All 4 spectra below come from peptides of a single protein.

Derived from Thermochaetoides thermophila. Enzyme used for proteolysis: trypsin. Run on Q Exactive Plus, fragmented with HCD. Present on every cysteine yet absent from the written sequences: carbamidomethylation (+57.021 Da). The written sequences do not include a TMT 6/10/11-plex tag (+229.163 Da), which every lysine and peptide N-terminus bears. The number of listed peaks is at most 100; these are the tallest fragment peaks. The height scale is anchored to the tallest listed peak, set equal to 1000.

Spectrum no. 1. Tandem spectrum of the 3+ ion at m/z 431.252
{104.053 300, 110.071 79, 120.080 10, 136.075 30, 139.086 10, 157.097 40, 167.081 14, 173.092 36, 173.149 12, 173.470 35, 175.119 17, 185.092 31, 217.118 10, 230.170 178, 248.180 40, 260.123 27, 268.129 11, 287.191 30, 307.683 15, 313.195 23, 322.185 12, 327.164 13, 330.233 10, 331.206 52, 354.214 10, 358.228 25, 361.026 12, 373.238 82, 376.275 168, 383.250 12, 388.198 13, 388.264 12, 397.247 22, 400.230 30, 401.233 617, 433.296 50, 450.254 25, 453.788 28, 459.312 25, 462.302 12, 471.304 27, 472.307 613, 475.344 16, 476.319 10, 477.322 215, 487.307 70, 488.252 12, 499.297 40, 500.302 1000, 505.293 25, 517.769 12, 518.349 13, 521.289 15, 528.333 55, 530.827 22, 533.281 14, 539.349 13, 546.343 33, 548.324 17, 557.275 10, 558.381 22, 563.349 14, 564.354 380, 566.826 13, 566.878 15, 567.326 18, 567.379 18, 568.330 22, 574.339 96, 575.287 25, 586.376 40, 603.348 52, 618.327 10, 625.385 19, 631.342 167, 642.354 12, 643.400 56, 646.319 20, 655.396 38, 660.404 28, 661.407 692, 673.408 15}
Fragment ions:
- immonium M, 104.05
- internal PS-CO, 157.10
- internal PS-H2O, 167.08
- internal PS, 185.09
- intact tag, 230.17
- b1, 287.19
- y4++, 331.21
- a2, 373.24
- y1, 376.28
- b2, 401.23
- y2-H2O, 459.31
- a3, 472.31
- y2, 477.32
- b3, 500.30
- y3-H2O, 546.34
- y3, 564.35
- a4, 603.35
- b4, 631.34
- y4-H2O, 643.40
- y4, 661.41
Interpretation: GNVMPSTK
Est. probability: 99%
Alternatives: none

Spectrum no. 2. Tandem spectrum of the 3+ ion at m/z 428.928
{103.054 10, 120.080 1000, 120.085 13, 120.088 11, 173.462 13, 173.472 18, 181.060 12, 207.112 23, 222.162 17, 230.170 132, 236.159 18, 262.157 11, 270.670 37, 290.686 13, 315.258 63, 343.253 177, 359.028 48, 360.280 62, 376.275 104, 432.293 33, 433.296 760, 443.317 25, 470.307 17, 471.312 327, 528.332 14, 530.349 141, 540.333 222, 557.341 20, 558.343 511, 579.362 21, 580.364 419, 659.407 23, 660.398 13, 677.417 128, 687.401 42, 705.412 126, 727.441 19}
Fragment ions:
- immonium F, 120.08
- intact tag, 230.17
- y3++, 290.69
- a1, 315.26
- b1, 343.25
- y1, 376.28
- y2, 433.30
- a2, 443.32
- b2, 471.31
- a3, 530.35
- b3-H2O, 540.33
- b3, 558.34
- y3, 580.36
- a4, 677.42
- b4-H2O, 687.40
- b4, 705.41
Interpretation: IQSFFGK
Est. probability: 99%
Alternatives: none

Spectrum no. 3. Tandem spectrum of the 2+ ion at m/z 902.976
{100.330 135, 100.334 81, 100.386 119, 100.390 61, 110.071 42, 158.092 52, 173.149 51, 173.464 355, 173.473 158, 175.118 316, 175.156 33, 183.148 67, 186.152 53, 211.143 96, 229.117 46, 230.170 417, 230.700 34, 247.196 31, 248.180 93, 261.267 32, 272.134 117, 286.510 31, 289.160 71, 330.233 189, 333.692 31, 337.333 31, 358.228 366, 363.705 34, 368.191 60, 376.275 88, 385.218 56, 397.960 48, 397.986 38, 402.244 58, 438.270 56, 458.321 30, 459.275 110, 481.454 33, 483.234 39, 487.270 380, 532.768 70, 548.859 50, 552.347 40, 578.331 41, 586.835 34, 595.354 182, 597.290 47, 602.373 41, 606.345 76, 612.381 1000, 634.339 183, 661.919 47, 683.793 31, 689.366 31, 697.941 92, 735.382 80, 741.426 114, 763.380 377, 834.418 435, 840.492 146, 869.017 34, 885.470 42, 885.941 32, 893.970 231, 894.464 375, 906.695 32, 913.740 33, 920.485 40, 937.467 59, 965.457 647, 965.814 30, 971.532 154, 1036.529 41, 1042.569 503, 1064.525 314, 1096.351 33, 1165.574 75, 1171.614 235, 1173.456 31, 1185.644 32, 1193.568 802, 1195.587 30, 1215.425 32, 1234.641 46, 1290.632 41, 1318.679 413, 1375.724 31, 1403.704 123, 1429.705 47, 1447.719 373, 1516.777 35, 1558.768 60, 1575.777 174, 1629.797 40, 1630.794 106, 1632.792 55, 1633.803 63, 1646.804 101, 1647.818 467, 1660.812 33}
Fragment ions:
- y1-NH3, 158.09
- y1, 175.12
- internal PL-CO, 183.15
- internal PL, 211.14
- internal VE, 229.12
- intact tag, 230.17
- y2-NH3, 272.13
- y2, 289.16
- a1, 330.23
- b1, 358.23
- y3-NH3, 385.22
- y3, 402.24
- internal PLLN, 438.27
- a2, 459.28
- b2, 487.27
- y5-NH3, 595.35
- a3, 606.35
- y5, 612.38
- b3, 634.34
- a4, 735.38
- y6, 741.43
- b4, 763.38
- b5, 834.42
- y7, 840.49
- parent-H2O++, 893.97
- parent-NH3++, 894.46
- a6, 937.47
- b6, 965.46
- y8, 971.53
- a7, 1036.53
- y9, 1042.57
- b7, 1064.53
- a8, 1165.57
- y10, 1171.61
- b8, 1193.57
- y11, 1318.68
- b10, 1403.70
- y12-H2O, 1429.71
- y12, 1447.72
- b11, 1516.78
Interpretation: QEFEAMVEPLLNR
Est. probability: 99%
Alternatives: none

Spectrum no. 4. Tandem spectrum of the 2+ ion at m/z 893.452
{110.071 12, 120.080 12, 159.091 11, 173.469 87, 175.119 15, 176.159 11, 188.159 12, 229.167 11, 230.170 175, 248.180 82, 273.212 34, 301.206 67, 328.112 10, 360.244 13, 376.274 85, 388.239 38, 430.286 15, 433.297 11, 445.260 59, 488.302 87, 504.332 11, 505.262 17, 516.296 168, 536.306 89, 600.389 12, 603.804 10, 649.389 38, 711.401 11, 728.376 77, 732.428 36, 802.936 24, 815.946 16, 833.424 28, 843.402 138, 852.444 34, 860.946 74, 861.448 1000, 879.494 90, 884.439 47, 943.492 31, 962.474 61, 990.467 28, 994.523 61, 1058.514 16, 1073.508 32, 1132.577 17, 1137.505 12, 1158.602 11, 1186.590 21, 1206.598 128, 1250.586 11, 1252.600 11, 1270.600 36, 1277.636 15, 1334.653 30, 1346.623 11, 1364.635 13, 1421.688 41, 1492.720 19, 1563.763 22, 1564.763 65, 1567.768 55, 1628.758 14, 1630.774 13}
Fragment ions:
- immonium F, 120.08
- intact tag, 230.17
- a1, 273.21
- b1, 301.21
- internal PDD, 328.11
- a2, 360.24
- y1, 376.27
- b2, 388.24
- b3, 445.26
- a4, 488.30
- b4, 516.30
- y2, 536.31
- y3, 649.39
- b6, 728.38
- y4-CH4SO, 732.43
- b7, 843.40
- parent-CH4SO++, 861.45
- y5-CH4SO, 879.49
- parent-H2O++, 884.44
- y5, 943.49
- a8, 962.47
- b8, 990.47
- y6-CH4SO, 994.52
- y6, 1058.51
- b9-CH4SO, 1073.51
- b9, 1137.51
- b10-CH4SO, 1186.59
- y8-CH4SO, 1206.60
- b10, 1250.59
- y8, 1270.60
- y9-CH4SO, 1277.64
- y10-CH4SO, 1334.65
- b11-CH4SO, 1346.62
- y11-CH4SO, 1421.69
Interpretation: ASGAPDDFM[Oxidation]ICK
Est. probability: 99%
Alternatives: none

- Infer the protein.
  Uncharacterized protein (CTHT_0029880, G0S8H3, Chaetomium thermophilum).

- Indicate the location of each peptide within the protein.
  QEFEAMVEPLLNR (302-314), IQSFFGK (352-358), GNVMPSTK (423-430), ASGAPDDFMICK (470-481).

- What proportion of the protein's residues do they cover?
  Of 757 residues, they cover 40 (5%).